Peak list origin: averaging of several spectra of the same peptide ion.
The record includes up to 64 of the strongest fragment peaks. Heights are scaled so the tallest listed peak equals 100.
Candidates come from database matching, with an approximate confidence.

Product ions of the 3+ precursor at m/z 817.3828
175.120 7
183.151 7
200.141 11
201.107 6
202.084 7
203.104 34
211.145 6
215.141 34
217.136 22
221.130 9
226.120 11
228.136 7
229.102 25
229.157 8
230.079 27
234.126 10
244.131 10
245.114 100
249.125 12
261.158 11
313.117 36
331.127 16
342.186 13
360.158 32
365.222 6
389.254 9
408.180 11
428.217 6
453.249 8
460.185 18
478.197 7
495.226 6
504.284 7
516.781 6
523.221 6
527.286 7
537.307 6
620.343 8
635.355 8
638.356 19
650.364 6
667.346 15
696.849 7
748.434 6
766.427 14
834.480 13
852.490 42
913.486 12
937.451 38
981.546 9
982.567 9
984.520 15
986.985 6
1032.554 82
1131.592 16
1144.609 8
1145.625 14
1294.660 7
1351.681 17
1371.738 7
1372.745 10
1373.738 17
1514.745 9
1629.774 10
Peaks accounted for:
- y2, 261.158
- y3, 389.254
- y4, 504.284
- y5, 667.346
- y7, 913.486
- y8, 984.520
- y9, 1131.592
- y10, 1294.660
- y11, 1351.681
- y12, 1514.745
- y13, 1629.774
- y15++, 937.451
- y16++, 986.985
- b2, 230.079
- b3, 331.127
- b4, 478.197
- y2-NH3, 244.131
- b3-H2O, 313.117
- b4-H2O, 460.185
- a2, 202.084
- PFD internal, 360.158
- PFDY internal, 523.221
Best candidate: NDTFVPFDYGYFAFVYDKNK [99%]
Calculated monoisotopic mass: 2449.1267 Da | Share of listed intensity explained: 34% | From protein: Thiamine-binding periplasmic protein (thiB, P31550) | Location: 114-133 | Protein's organism: Escherichia coli | Order not shown by the fragments: N1-D2, P6-F7, F14-V15, N19-K20

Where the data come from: The sample was obtained from Escherichia coli. Spectra were acquired by HCD fragmentation.